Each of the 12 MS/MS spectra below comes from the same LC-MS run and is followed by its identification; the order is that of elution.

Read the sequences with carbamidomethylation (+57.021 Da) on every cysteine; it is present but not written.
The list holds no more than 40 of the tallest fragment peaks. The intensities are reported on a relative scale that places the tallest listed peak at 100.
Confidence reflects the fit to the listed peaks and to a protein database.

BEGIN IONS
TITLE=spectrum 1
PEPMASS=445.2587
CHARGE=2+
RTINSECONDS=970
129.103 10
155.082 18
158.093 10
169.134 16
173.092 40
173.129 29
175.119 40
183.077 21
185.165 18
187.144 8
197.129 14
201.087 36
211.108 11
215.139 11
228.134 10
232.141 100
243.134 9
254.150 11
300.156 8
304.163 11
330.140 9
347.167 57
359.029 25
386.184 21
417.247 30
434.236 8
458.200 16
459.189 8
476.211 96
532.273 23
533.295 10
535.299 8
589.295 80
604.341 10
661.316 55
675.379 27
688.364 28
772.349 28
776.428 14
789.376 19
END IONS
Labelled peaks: y1-NH3 158.09, y1 175.12, a2 187.14, b2-H2O 197.13, b2 215.14, y4 434.24, y6 604.34, y7 675.38, y8 776.43
Sequence: ITAAVSATR (very high)
Mass error: -0.0 ppm

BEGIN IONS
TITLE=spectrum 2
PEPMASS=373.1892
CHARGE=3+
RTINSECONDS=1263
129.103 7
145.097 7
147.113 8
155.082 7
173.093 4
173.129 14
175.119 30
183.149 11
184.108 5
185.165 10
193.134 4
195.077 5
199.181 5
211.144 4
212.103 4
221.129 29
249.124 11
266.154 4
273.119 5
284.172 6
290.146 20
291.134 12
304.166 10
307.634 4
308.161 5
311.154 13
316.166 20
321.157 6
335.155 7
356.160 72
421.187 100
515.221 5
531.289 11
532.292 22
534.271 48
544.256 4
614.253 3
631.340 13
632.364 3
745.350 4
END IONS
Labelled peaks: y1-H2O 129.10, y1 147.11, a2 173.13, y2 284.17, y6 745.35
Sequence: SLTAACMVHK (high)
Mass error: +3.4 ppm
Species: Moorella thermoacetica

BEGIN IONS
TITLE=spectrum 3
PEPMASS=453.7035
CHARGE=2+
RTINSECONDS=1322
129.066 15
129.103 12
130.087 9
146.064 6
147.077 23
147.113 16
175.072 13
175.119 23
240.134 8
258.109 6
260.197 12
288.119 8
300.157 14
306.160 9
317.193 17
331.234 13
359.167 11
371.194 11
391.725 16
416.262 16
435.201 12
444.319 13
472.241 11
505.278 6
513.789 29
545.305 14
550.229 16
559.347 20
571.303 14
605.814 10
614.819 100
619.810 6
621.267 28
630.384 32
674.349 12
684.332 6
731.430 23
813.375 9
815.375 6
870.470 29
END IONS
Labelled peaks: y1 175.12, y2 306.16, y3 435.20, y4 550.23, y5 621.27
Sequence: EGVADEMR (high)
Mass error: +1.3 ppm
Likely interfering peptide: SSTADIAIK [z=2] - y1 147.11, b2 175.07, y2 260.20, y3 331.23, y4 444.32, y5 559.35, y6 630.38, y7 731.43

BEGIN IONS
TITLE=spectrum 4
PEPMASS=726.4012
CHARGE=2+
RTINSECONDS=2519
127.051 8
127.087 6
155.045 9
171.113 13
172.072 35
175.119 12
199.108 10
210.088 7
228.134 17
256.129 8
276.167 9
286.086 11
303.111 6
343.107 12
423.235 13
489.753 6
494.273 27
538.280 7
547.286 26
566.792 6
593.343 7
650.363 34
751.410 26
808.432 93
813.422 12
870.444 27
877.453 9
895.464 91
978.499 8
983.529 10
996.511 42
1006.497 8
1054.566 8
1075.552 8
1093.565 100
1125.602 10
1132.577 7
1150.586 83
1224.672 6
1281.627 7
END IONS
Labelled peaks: y1 175.12, b2 228.13, y8 813.42, y9 870.44, y10 983.53, y11 1054.57, y12 1125.60, y13 1224.67
Sequence: VQVAAIGPAAENGVR (high)
Mass error: -0.9 ppm

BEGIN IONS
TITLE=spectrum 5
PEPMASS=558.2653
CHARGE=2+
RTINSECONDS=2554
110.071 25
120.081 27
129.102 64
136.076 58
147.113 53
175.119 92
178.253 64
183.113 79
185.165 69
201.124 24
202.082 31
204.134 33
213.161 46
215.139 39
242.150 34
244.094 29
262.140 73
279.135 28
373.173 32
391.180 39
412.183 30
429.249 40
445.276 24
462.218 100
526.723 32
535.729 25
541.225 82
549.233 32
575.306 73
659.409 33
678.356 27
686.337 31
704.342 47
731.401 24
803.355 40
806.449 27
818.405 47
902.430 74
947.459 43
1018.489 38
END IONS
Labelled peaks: y1-H2O 129.10, y1 147.11, a2 183.11, y2 262.14, y3-H2O 373.17, y3 391.18, b4 412.18, y4 462.22, b5 541.23, y5 575.31, y6-H2O 686.34, y6 704.34
Sequence: (-17.03)-QVSNELAEDK (very high)
Mass error: +1.6 ppm

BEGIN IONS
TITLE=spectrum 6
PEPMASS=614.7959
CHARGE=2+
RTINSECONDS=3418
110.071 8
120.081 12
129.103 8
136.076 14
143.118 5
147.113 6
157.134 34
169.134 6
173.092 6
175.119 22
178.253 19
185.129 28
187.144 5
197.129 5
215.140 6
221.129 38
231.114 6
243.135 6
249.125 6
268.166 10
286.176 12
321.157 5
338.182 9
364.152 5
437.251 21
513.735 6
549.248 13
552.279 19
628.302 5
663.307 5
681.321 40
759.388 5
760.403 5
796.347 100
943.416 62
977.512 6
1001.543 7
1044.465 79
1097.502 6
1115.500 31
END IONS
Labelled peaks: immonium F 120.08, immonium Y 136.08, a2 157.13, AT internal 173.09, y1 175.12, b2 185.13, TF-CO internal 221.13, TF-H2O internal 231.11, TF internal 249.13, b3-H2O 268.17, b3 286.18, y2-NH3 321.16, y2 338.18, TFD internal 364.15, y3 437.25, y8-H2O++ 513.74, y9-H2O++ 549.25, y4 552.28, y5-H2O 663.31, y5 681.32, y6 796.35, y7 943.42, y8 1044.47, y9 1115.50
Sequence: LATFDEDVYR (very high)
Mass error: +0.1 ppm

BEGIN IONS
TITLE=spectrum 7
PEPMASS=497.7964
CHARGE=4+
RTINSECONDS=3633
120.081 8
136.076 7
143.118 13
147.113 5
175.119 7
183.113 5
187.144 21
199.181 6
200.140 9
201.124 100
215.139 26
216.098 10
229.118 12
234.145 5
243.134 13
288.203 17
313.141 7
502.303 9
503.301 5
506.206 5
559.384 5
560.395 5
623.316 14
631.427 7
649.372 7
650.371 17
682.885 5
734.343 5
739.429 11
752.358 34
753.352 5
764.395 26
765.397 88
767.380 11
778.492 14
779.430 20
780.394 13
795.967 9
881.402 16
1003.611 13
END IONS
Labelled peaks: immonium F 120.08, a2 143.12, y1 147.11, y11++ 682.89, y12++ 739.43, y13++ 795.97, y8 1003.61
Sequence: AVNLIISHHPLFFRPVK (high)
Mass error: +2.3 ppm

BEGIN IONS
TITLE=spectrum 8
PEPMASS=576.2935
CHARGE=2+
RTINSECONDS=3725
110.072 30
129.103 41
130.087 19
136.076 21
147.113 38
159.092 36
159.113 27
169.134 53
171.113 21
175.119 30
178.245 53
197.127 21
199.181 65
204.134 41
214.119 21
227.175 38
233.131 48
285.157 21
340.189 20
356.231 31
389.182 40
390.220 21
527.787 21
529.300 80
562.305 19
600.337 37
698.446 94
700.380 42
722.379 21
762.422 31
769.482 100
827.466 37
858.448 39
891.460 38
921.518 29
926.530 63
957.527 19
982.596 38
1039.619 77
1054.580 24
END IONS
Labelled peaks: y1-H2O 129.10, y1-NH3 130.09, y1 147.11, immonium W 159.09, b2-CH4SO 197.13, a2 233.13, y5 562.31, y8 891.46
Sequence: M(+15.99)LDTLASAWK (high)
Mass error: +2.8 ppm
Likely interfering peptide: LGGGVAPLEIVK [z=2] - b2 171.11, b4 285.16, y6 698.45, y7 769.48, y10 982.60, y11 1039.62

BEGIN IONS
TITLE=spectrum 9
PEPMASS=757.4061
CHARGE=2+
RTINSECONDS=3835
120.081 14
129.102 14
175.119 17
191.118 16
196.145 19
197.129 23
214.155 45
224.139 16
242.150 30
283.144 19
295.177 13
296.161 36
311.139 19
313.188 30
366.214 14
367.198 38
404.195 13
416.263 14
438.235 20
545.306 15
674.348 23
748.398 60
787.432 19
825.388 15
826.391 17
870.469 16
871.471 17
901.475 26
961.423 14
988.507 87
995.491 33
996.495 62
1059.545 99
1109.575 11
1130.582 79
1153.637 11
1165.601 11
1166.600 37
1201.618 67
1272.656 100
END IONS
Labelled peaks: y1 175.12, a2 214.16, b2-H2O 224.14, b2 242.15, b3-H2O 295.18, b3-NH3 296.16, b3 313.19, b4-H2O 366.21, b4-NH3 367.20, y4 416.26, b5-NH3 438.24, y5 545.31, y6 674.35, precursor-H2O++ 748.40, y7 787.43, y8 901.48, y9 988.51, y10 1059.55, y11 1130.58, y12 1201.62, y13 1272.66
Sequence: QLAAAASNLEEAVAR (very high)
Mass error: +5.3 ppm
Likely interfering peptide: AFQGIGLNYATSNR [z=2] - b4 404.20, y7 825.39, y9 995.49, y11 1165.60

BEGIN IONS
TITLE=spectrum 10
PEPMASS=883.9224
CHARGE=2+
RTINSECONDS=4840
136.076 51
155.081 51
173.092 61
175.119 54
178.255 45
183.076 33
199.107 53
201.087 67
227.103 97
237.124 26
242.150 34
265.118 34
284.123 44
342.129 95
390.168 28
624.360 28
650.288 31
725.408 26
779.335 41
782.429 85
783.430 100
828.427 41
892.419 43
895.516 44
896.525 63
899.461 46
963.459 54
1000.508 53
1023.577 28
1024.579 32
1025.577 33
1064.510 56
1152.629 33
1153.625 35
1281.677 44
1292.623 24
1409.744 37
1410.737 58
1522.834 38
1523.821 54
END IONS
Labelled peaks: y1 175.12, y5 650.29, y6 779.34, y7-CH4SO 828.43, y7 892.42, y8-CH4SO 899.46, y8 963.46, y9-CH4SO 1000.51, y9 1064.51, y11 1292.62
Sequence: FTPEDLTALEAEM(+15.99)QR (very high)
Mass error: +6.2 ppm

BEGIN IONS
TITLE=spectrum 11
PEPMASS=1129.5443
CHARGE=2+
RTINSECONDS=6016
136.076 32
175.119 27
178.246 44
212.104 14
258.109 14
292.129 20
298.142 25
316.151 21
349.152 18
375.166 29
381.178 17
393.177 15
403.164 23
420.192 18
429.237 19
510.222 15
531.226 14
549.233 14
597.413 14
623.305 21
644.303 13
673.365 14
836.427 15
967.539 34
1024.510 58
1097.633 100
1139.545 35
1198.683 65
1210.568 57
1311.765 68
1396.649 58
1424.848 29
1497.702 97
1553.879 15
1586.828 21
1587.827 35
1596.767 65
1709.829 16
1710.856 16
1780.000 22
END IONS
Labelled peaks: immonium Y 136.08, y1 175.12, b3 258.11, YQ internal 292.13, GYQ internal 349.15, b4-H2O 403.16, AGYQ internal 420.19, b5-H2O 531.23, b5 549.23, b6-H2O 644.30, y6 673.37, y7 836.43, y9 1024.51, y10 1139.55, y11 1210.57, y12 1396.65, y13 1497.70, y14 1596.77, y15 1709.83
Sequence: EAGYQIVTWADSTYGEQLAR (very high)
Mass error: +3.9 ppm

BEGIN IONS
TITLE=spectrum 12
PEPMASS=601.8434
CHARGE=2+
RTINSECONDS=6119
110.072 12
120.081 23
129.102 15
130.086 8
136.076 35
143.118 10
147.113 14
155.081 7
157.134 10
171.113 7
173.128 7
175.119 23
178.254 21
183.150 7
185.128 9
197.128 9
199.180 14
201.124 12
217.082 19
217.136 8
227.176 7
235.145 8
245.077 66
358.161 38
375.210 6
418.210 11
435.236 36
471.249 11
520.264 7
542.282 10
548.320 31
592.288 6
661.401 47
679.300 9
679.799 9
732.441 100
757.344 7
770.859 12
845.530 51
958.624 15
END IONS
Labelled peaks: immonium Y 136.08, LA-CO internal 157.13, y1 175.12, LA internal 185.13, LL-CO internal 199.18, a2 217.08, LL internal 227.18, b2 245.08, b3 358.16, y3-NH3 418.21, y3 435.24, b4 471.25, b5 542.28, y4 548.32, y5 661.40, y6 732.44, y7 845.53
Sequence: DELLALIPYR (very high)
Mass error: +1.3 ppm

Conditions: This one is from Moorella thermoacetica ATCC 39073. Experimental condition: strain: ATCC 39073. Enzymatic digestion was performed using trypsin. Fragmentation by HCD; spectra measured on Orbitrap Fusion Lumos.